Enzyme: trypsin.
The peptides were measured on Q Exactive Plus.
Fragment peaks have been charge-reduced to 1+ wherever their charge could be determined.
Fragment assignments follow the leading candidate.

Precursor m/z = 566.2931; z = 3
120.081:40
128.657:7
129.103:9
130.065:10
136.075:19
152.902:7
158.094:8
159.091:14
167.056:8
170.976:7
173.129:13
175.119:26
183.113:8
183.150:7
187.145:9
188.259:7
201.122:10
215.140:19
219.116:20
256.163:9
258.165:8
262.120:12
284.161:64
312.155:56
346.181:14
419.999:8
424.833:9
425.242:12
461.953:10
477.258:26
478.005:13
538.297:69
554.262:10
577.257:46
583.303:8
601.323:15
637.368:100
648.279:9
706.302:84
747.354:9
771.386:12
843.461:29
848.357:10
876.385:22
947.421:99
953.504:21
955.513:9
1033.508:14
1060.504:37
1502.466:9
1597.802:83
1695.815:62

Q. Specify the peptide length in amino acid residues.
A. Number of residues: 15.

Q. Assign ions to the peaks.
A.
| m/z | ion |
|---|---|
| 175.119 | y1 +R |
| 538.297 | y4 +TYV |
| 637.368 | y5 +V |
| 1597.802 | y14 |
| 876.385 | b8 |
| 947.421 | b9 +A |
| 1060.504 | b10 +I |
| 158.094 | y1-NH3 |
| 129.103 | a2 |
| 173.129 | internal-VT-CO |
| 183.113 | internal-VT-H2O |
| 201.122 | internal-VT |
| 120.081 | immonium F |
| 136.075 | immonium Y |

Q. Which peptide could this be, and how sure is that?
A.
1. VGGDRFDEAIVTYVR: 0.99